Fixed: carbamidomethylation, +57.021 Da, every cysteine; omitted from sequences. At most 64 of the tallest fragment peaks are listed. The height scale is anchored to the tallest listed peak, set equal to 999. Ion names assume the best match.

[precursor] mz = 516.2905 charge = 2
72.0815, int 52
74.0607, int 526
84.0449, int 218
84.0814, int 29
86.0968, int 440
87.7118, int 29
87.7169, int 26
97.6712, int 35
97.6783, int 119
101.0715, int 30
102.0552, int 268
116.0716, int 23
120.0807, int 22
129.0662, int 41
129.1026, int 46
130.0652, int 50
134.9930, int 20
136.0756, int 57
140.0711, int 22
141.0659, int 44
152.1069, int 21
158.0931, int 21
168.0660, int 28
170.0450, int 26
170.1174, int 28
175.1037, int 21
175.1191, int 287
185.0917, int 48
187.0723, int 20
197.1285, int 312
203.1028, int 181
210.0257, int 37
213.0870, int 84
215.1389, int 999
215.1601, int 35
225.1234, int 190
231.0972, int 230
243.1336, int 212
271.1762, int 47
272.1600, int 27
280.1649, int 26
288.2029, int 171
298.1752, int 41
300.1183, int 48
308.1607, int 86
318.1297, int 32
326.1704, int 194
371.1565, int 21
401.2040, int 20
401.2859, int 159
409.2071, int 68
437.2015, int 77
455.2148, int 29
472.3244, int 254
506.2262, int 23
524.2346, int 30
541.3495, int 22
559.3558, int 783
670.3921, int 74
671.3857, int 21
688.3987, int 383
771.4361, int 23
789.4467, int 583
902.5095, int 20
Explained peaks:
immonium T: 74.0607
immonium E-H2O: 84.0449
immonium L/I: 86.0968
a1: 102.0552
y1-NH3: 158.0931
y1: 175.1191
internal TE-CO: 203.1028
internal TE-H2O: 213.0870
a2: 215.1389
b2-H2O: 225.1234
internal TE: 231.0972
b2: 243.1336
y2-NH3: 271.1762
internal SAL: 272.1600
y2: 288.2029
internal TES-H2O: 300.1183
internal TES: 318.1297
b3-H2O: 326.1704
internal ESAL: 401.2040
y3: 401.2859
b4-H2O: 455.2148
y4: 472.3244
y5-H2O: 541.3495
y5: 559.3558
y6-H2O: 670.3921
y6: 688.3987
y7-H2O: 771.4361
y7: 789.4467
Best match: ELTESALLR
P(correct): 99%
Calculated monoisotopic mass: 1030.5659 Da; Error: +0.6 ppm; Matched intensity: 80%; Protein's organism: Leishmania tarentolae; Neutral mass: 1030.566 Da; Order not fixed by the main ion series: E1-L2

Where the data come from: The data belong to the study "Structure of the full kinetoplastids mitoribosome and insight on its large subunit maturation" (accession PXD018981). The study's record names Leishmania tarentolae and Trypanosoma cruzi cruzi. The peptides come from proteins digested with trypsin. Acquisition: HCD on Q Exactive.